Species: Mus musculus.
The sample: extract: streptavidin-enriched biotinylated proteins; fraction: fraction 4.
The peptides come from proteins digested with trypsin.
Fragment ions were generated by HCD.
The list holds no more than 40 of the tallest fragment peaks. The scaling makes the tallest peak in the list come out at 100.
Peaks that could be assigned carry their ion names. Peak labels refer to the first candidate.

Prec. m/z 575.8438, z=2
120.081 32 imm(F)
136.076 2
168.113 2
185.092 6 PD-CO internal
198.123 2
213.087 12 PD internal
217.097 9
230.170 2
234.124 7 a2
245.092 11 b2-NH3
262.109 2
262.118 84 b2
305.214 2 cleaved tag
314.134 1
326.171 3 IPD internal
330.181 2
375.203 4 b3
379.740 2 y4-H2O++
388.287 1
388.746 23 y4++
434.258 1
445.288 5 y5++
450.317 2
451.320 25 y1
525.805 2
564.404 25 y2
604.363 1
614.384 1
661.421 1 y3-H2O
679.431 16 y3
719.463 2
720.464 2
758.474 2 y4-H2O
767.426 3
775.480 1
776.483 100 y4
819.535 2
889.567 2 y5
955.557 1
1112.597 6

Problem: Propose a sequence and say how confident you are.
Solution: FNIPDLK(tmtpro) [99%]

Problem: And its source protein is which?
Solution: V-type proton ATPase subunit C 1 (Atp6v1c1, Q9Z1G3), residues 38 to 44.

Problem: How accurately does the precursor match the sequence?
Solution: By calculation the m/z is 575.8432, which means an error of +1.0 ppm.

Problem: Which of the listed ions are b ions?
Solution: b2 and b3.

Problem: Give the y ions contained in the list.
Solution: y1, y2, y3, y4 and y5.